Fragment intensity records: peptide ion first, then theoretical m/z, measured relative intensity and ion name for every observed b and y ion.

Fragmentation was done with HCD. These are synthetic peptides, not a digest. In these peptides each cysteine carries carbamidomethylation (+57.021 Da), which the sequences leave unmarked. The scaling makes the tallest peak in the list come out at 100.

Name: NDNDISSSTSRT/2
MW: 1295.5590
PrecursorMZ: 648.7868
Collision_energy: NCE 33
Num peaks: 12
230.077 36 b(2)
344.120 5 b(3)
363.199 7 y(3)
459.147 36 b(4)
464.246 7 y(4)
551.278 14 y(5)
572.231 3 b(5)
638.310 28 y(6)
725.342 100 y(7)
838.427 26 y(8)
953.453 20 y(9)
1067.496 18 y(10)

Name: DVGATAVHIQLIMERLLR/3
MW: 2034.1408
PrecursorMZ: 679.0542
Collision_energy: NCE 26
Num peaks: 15
175.119 3 y(1)
215.103 19 b(2)
272.124 18 b(3)
343.161 8 b(4)
444.209 3 b(5)
515.246 5 b(6)
586.353 2 y(9)^2
614.314 3 b(7)
642.895 4 y(10)^2
711.424 21 y(11)^2
760.958 18 y(12)^2
796.477 25 y(13)^2
847.001 45 y(14)^2
882.519 9 y(15)^2
911.030 100 y(16)^2

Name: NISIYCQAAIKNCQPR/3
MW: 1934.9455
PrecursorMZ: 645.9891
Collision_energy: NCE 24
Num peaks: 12
228.134 24 b(2)
272.172 1 y(2)
315.166 4 b(3)
593.311 2 y(10)^2
673.327 7 y(11)^2
674.304 4 y(5)
754.858 25 y(12)^2
802.399 3 y(6)
811.401 13 y(13)^2
854.917 100 y(14)^2
915.483 1 y(7)
986.520 1 y(8)

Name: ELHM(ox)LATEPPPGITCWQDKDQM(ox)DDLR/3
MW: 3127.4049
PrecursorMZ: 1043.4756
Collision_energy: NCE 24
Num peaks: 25
175.119 4 y(1)
288.203 15 y(2)
380.193 19 b(3)
403.230 4 y(3)
518.740 4 y(8)^2
519.750 2 b(9)^2
527.228 11 b(4)
640.312 17 b(5)
711.349 13 b(6)
793.351 4 y(6)
812.397 4 b(7)
908.378 4 y(7)
920.404 4 y(14)^2
941.440 32 b(8)
997.441 6 y(16)^2
1036.473 4 y(8)
1038.492 55 b(9)
1045.967 6 y(17)^2
1046.977 4 b(18)^2
1094.494 100 y(18)^2
1159.015 11 y(19)^2
1209.539 15 y(20)^2
1245.057 13 y(21)^2
1301.599 9 y(22)^2
1375.117 6 y(23)^2

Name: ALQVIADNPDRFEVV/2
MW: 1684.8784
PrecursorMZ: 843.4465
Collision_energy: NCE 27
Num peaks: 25
118.086 3 y(1)
185.128 16 b(2)
217.155 26 y(2)
313.187 100 b(3)
412.255 77 b(4)
525.340 27 b(5)
596.377 16 b(6)
597.317 9 b(11)^2
649.367 8 y(5)
670.852 5 b(12)^2
711.404 5 b(7)
735.373 20 b(13)^2
751.386 3 y(13)^2
764.394 4 y(6)
784.907 4 b(14)^2
825.446 8 b(8)
861.446 35 y(7)
975.489 24 y(8)
1090.516 31 y(9)
1161.553 66 y(10)
1193.627 10 b(11)
1274.638 52 y(11)
1340.696 7 b(12)
1373.706 23 y(12)
1469.738 27 b(13)

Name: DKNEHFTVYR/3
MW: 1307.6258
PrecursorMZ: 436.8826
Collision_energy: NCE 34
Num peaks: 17
175.119 50 y(1)
244.129 12 b(2)
312.640 16 b(5)^2
338.182 24 y(2)
343.187 4 y(5)^2
358.172 3 b(3)
386.175 3 b(6)^2
411.716 35 y(6)^2
437.251 58 y(3)
476.238 5 y(7)^2
487.215 4 b(4)
538.298 100 y(4)
597.307 5 y(9)^2
624.274 25 b(5)
685.367 50 y(5)
822.426 8 y(6)
951.468 2 y(7)

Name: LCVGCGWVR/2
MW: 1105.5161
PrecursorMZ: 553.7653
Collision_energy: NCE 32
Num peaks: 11
175.119 13 y(1)
274.122 55 b(2)
274.187 5 y(2)
373.190 3 b(3)
460.267 2 y(3)
497.223 7 y(8)^2
517.288 12 y(4)
677.319 13 y(5)
734.340 98 y(6)
833.409 100 y(7)
993.439 18 y(8)

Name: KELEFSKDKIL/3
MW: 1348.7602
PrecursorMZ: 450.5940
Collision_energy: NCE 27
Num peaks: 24
132.102 100 y(1)
245.186 23 y(2)
258.145 7 b(2)
308.705 12 y(5)^2
352.221 17 y(6)^2
371.229 11 b(3)
373.281 6 y(3)
425.755 32 y(7)^2
488.308 27 y(4)
489.251 6 b(8)^2
490.277 10 y(8)^2
500.271 30 b(4)
546.819 49 y(9)^2
553.298 79 b(9)^2
609.840 100 b(10)^2
611.340 94 y(10)^2
616.403 24 y(5)
647.340 21 b(5)
703.435 26 y(6)
734.372 8 b(6)
850.503 17 y(7)
862.467 4 b(7)
977.494 24 b(8)
979.546 17 y(8)